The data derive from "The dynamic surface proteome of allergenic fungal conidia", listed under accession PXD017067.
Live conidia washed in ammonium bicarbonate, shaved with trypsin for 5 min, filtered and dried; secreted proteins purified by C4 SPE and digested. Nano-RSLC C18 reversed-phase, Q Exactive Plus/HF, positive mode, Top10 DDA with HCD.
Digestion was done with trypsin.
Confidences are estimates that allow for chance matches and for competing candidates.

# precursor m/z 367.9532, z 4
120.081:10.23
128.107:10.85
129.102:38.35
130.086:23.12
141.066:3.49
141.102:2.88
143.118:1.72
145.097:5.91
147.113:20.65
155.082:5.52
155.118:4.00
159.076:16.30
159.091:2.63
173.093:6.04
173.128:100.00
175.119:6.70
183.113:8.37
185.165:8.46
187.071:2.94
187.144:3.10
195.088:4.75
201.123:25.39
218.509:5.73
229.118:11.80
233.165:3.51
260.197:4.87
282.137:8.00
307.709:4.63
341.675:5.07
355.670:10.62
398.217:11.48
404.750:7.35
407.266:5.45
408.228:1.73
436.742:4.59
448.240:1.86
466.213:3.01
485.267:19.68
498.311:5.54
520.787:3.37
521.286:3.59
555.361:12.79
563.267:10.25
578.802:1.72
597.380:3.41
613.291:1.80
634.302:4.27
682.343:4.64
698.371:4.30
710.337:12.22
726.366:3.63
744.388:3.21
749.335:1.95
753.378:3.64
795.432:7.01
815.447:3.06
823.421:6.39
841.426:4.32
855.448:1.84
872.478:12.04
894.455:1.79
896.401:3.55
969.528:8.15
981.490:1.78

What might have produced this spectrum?
#1 TVIDAPGHRDFIK | 99%

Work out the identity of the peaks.
imm(F) at 120.081 | y(1)-H2O at 129.102 | y(1)-NH3 at 130.086 | y(1) at 147.113 | internal PG at 155.082 | internal DA-CO at 159.076 | a(2) at 173.128 | b(2)-H2O at 183.113 | internal DA at 187.071 | internal GH at 195.088 | b(2) at 201.123 | internal ID at 229.118 | y(2) at 260.197 | y(3) at 407.266 | y(6)(2+) at 408.228 | y(7)(2+) at 436.742 | internal PGHR at 448.240 | internal GHRD at 466.213 | y(8)(2+) at 485.267 | y(9)(2+) at 520.787 | y(9)(2+) isotope at 521.286 | internal PGHRD at 563.267 | internal PGHRDF at 710.337 | y(6) at 815.447 | y(7)-NH3 at 855.448 | y(7) at 872.478 | y(8) at 969.528

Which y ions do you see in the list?
y1, y2, y3, y6, y7, y8 and y9.